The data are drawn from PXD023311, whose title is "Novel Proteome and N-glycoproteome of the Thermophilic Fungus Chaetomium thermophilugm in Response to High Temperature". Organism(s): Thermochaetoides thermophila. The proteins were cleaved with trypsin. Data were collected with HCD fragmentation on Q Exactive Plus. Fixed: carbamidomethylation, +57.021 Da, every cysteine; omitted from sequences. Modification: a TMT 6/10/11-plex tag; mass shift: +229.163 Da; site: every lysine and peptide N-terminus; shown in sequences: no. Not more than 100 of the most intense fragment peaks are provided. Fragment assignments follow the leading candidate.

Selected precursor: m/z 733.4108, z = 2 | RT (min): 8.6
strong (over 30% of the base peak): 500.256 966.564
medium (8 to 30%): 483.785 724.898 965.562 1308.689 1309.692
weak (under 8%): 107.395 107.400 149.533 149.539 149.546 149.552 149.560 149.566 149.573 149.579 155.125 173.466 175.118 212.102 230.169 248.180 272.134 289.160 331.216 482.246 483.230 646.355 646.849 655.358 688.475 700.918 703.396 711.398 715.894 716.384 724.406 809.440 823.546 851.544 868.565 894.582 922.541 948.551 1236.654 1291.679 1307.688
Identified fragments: y1 175.118 | y2 289.160 | y4 500.256 | b1 331.216 | b2 688.475 | b3 851.544 | b4 966.564 | b4^2+ 483.785 | b7^2+ 646.355 | y2-NH3 272.134 | y4-H2O 482.246 | y4-NH3 483.230 | b4-H2O 948.551 | a3 823.546 | precursor-H2O^2+ 724.406 | precursor-NH3^2+ 724.898 | PN internal 212.102 | tag ion 230.169
Proposed peptide: TKYDPNNR (near certain)
Formula: C58[13C]8H106N16[15N]2O19
Calculated monoisotopic mass: 1464.8091 Da
Mass error: -1.4 ppm
Source protein: Putative FAD binding protein (CTHT_0046740, G0S9Q6)
Protein positions: 499-506
Observed mass: 1464.807 Da